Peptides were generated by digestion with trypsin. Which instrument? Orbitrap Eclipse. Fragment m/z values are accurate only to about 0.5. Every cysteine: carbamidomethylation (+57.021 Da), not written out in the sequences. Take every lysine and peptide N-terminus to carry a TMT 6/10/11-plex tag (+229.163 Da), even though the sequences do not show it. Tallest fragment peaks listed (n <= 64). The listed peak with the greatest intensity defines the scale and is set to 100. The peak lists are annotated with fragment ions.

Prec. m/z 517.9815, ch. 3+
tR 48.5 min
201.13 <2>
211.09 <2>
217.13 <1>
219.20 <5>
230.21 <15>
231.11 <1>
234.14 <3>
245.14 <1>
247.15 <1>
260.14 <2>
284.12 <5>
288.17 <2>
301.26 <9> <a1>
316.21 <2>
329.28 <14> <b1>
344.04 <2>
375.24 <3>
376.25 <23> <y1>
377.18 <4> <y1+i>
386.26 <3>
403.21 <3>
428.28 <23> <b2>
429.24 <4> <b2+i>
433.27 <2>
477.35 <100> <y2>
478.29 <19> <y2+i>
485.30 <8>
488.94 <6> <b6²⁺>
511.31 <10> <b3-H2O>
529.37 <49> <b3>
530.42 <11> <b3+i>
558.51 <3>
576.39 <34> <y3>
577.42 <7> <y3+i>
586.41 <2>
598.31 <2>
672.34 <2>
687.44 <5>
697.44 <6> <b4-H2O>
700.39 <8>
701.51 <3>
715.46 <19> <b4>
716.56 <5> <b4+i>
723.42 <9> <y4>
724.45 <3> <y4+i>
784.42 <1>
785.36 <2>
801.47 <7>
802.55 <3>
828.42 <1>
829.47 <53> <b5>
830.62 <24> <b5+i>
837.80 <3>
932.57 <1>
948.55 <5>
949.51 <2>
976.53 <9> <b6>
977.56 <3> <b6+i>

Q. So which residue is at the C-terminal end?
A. The residue is lysine (K).

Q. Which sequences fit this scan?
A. VVTWNFVTK (confidence 0.99)

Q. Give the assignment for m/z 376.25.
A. Assignment for m/z 376.25: y1, i.e. the last residue (K), charge 1+.